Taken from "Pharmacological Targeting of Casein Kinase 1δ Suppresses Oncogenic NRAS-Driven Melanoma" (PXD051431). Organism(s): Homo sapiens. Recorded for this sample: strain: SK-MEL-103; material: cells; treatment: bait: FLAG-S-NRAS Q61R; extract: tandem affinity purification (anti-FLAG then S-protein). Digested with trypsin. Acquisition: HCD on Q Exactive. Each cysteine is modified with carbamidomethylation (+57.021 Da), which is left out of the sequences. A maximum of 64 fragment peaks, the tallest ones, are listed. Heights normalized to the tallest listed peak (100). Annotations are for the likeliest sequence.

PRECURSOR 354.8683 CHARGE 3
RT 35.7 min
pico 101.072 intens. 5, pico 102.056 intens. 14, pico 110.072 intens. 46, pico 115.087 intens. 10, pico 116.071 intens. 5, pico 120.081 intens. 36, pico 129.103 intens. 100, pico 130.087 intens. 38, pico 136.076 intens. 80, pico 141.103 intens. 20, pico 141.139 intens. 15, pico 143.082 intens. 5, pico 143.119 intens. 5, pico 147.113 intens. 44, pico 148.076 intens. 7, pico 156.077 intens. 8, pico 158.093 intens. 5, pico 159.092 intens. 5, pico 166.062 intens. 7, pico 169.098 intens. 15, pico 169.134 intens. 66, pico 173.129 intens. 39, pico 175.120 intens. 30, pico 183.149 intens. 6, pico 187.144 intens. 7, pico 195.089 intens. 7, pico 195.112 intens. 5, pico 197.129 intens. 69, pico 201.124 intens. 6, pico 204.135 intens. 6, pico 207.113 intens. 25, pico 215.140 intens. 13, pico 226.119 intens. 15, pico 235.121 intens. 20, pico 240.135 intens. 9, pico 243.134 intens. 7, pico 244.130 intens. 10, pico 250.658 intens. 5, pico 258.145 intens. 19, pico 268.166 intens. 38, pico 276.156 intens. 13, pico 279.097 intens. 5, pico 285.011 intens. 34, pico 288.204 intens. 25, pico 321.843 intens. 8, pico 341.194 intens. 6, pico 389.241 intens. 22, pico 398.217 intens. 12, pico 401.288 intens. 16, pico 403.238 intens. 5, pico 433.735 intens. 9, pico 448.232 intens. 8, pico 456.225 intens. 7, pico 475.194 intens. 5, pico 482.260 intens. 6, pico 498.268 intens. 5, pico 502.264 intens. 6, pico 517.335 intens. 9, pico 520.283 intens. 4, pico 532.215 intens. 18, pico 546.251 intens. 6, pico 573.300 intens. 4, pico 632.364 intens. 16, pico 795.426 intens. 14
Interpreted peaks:
147.11,y1 +K
276.16,y2 +E
389.24,y3 +L
517.34,y4 +K
632.36,y5 +D
795.43,y6 +Y
398.22,y6(2+)
433.74,y7(2+) +A
197.13,b2 +(+26.02)-VA
268.17,b3 +A
546.25,b5 +YD
129.10,y1-H2O
130.09,y1-NH3
258.15,y2-H2O
250.66,y4-NH3(2+)
169.13,a2
115.09,int AA-CO
143.08,int AA
215.14,int LE-CO
243.13,int LE
244.13,int DK
279.10,int YD
102.06,E immonium
136.08,Y immonium
Best candidate: (+26.02)-VAAYDKLEK
Match probability: 75%
Alternatives: something else, probability 25%